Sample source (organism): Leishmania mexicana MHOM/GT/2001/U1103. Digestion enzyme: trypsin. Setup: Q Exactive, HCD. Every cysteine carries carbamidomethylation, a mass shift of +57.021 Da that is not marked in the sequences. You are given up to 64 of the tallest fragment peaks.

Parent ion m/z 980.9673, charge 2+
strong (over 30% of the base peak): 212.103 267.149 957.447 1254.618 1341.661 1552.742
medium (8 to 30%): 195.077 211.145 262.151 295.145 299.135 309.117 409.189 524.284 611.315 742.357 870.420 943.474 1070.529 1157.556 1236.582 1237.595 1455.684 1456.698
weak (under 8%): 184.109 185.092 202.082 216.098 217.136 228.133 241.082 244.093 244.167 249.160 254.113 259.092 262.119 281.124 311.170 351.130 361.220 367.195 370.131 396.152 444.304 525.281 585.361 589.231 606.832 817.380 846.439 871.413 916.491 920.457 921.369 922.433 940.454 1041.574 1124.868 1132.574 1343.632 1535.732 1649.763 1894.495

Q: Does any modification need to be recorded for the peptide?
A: No reportable modification.

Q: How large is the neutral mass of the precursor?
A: The m/z less the proton mass (1.00728), all multiplied by 2, is 1959.920 Da.

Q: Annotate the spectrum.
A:
NP-CO internal: 184.109
SP internal: 185.092
NS internal: 202.082
NP internal: 212.103
SQ internal: 216.098
FN internal: 262.119
y2: 262.151
a2: 267.149
PNS-H2O internal: 281.124
b2: 295.145
PNS internal: 299.135
y3: 361.220
b3: 409.189
y4: 524.284
y5: 611.315
y6: 742.357
y7: 870.420
y8: 957.447
y9: 1070.529
y10: 1157.556
y11-NH3: 1237.595
y11: 1254.618
y12: 1341.661
y13: 1455.684
y13 M+1: 1456.698
y14-NH3: 1535.732
y14: 1552.742
y15-NH3: 1649.763

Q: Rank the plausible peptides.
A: FFNPNSPSLSQMSYVSR
ID confidence: confident

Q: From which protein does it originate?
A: Glycosomal membrane like protein (LMXM_24_0150, E9AWK4), residues 104 to 120.

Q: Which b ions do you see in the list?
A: b2 and b3.